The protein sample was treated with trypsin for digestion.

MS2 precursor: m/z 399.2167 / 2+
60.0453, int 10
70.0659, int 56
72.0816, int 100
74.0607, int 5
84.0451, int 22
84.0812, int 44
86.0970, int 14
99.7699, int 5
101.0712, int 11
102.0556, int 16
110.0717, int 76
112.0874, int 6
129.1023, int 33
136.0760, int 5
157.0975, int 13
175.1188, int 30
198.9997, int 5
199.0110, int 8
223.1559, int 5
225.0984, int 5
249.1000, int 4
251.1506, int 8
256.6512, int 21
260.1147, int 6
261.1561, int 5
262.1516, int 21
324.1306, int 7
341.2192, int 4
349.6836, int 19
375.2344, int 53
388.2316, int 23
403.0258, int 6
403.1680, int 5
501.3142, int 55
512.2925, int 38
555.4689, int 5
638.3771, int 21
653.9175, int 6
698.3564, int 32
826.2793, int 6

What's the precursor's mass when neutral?
The expression (m/z − 1.00728) × 2 evaluates to 796.419 Da.

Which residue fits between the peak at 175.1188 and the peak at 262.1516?
Observed difference: 87.0328. Matching residue: serine (S). Residue mass: 87.0320.

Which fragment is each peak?
175.1188 y1 +R
262.1516 y2 +S
375.2344 y3 +L
512.2925 y4 +H
256.6512 y4(2+)
698.3564 y6 +GE
349.6836 y6(2+)
157.0975 b2 +VG
129.1023 a2
223.1559 int HL-CO
251.1506 int HL
324.1306 int GEH
60.0453 immonium S
72.0816 immonium V
84.0451 immonium E-H2O
86.0970 immonium L/I
102.0556 immonium E
110.0717 immonium H
112.0874 immonium R-NH3

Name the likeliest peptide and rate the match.
VGEHLSR
Estimated probability: 99%

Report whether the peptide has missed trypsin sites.
No missed cleavages.

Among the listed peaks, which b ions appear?
b2.

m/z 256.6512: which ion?
You are looking at y4(2+) at m/z 256.6512, which corresponds to the last 4 residues (HLSR), charge 2+.